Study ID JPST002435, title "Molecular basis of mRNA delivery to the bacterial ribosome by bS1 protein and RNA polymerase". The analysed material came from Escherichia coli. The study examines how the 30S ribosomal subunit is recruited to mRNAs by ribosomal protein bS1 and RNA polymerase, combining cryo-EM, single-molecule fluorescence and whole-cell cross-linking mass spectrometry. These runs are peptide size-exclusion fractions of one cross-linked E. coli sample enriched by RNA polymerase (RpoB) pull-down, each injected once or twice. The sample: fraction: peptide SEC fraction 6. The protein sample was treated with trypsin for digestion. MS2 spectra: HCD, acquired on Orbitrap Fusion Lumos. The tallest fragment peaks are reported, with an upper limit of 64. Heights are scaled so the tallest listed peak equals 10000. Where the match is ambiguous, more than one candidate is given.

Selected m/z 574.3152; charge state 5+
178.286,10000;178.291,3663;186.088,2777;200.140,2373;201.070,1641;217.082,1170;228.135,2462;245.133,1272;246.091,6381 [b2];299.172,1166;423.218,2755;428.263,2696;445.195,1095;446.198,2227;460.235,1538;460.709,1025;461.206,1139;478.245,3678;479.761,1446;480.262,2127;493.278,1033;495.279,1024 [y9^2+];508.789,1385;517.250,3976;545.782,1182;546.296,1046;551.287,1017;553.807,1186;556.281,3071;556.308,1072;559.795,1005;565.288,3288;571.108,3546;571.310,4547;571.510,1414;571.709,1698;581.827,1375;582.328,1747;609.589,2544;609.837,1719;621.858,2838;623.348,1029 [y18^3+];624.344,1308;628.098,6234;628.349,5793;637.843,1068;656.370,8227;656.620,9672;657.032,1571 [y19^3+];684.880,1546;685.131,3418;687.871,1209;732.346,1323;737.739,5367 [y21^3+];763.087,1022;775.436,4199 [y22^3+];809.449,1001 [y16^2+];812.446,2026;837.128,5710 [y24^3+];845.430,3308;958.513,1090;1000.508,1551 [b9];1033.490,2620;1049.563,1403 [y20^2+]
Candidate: MNIGQILETHLGMAAKGIGDKINAMLK
Match probability: 0.90
PTMs: none
Chemical formula: C124H215N35O36S3
Matched intensity: 18%
Bonds covered: 9 of 26
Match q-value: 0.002
Protein: DNA-directed RNA polymerase subunit beta (rpoB, P0A8V4)
Taxon: Escherichia coli
Order not shown by the fragments: M1-N2, G4-Q5, H10-L11, G12-I18, G19-K27